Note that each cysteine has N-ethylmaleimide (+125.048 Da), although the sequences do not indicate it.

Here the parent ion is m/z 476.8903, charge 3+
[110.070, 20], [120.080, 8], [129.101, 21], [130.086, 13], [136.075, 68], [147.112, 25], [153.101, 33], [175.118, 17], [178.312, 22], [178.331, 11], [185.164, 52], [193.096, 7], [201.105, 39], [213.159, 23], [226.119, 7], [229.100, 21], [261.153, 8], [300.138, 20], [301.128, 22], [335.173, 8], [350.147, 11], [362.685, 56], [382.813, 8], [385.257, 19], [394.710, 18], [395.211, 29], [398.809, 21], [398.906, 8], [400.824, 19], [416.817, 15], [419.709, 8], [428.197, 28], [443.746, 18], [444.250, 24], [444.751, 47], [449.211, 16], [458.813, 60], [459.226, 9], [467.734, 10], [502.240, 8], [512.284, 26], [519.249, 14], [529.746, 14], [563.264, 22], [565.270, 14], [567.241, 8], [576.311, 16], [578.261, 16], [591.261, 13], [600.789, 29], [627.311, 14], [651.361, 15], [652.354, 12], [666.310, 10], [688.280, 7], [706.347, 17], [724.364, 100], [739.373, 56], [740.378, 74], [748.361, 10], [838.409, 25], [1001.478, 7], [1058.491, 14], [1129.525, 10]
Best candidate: PMAAGYNPDHVEK - high
Elemental formula: C62H93N17O20S
Mass error: -0.9 ppm
Share of listed intensity explained: 47%
Cleavages seen: 10 of 12
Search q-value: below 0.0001
Neutral mass: 1427.649 Da
Assigned peaks:
imm H: 110.070
y1-H2O: 129.101
y1-NH3: 130.086
imm Y: 136.075
y1: 147.112
a2: 201.105
b2: 229.100
b3: 300.138
internal PDH: 350.147
y6(2+): 362.685
y7(2+): 419.709
b5: 428.197
y4: 512.284
y9(2+): 529.746
a6: 563.264
y10(2+): 565.270
internal PDHVE: 578.261
b6: 591.261
y11(2+): 600.789
y5: 627.311
y12(2+): 666.310
b7-NH3: 688.280
y6-H2O: 706.347
y6: 724.364
y7: 838.409
y8: 1001.478
y9: 1058.491
y10: 1129.525

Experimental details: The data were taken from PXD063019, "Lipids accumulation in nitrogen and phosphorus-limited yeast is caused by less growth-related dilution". Species listed for the study: Yarrowia lipolytica and Rhodotorula toruloides. Conditions of this sample: strain: IFO0880; material: cells; method: label-free data-dependent acquisition, Orbitrap Fusion Lumos. Digestion of the proteins employed trypsin. Which fragmentation method? HCD.